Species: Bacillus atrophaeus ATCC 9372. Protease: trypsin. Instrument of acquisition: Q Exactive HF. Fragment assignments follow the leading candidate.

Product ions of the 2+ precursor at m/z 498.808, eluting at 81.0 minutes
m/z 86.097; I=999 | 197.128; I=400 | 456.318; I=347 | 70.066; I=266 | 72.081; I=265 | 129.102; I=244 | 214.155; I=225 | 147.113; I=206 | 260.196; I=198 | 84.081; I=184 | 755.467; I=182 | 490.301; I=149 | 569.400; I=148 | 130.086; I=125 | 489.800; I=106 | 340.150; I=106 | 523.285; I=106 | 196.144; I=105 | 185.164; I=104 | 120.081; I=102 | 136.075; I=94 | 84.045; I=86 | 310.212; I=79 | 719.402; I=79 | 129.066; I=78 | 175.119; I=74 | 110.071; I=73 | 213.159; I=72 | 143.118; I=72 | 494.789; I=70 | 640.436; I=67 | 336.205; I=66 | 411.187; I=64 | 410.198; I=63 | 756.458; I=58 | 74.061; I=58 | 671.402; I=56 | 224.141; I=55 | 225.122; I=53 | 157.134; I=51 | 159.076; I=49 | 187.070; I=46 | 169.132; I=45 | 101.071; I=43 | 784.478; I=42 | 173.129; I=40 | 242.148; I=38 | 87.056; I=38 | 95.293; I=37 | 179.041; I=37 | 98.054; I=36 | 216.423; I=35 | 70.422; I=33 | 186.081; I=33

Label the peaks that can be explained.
[(70.066, "imm P"), (72.081, "imm V"), (84.045, "imm Q-NH3"), (84.081, "imm K-NH3"), (86.097, "imm L/I"), (101.071, "a_1"), (129.102, "y_1-H2O"), (130.086, "y_1-NH3"), (147.113, "y_1"), (159.076, "internal DA-CO"), (169.132, "internal PV-CO"), (185.164, "internal VI-CO"), (187.070, "internal DA"), (197.128, "internal PV"), (213.159, "internal VI"), (214.155, "a_2"), (224.141, "b_2-H2O"), (225.122, "b_2-NH3"), (242.148, "b_2"), (260.196, "y_2"), (310.212, "internal LPV"), (340.150, "b_3-NH3"), (410.198, "b_4-H2O"), (411.187, "b_4-NH3"), (456.318, "y_4"), (489.800, "precursor-H2O 2+"), (490.301, "precursor-NH3 2+"), (523.285, "b_5-H2O"), (569.400, "y_5"), (640.436, "y_6"), (719.402, "b_7-H2O"), (755.467, "y_7")]

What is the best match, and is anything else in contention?
1. QIDALPVIK, probability 99%

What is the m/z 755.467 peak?
m/z 755.467 is y_7: the last 7 residues (DALPVIK), charge 1+.

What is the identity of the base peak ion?
Assignment for m/z 86.097: imm L/I, i.e. the immonium ion of leucine or isoleucine.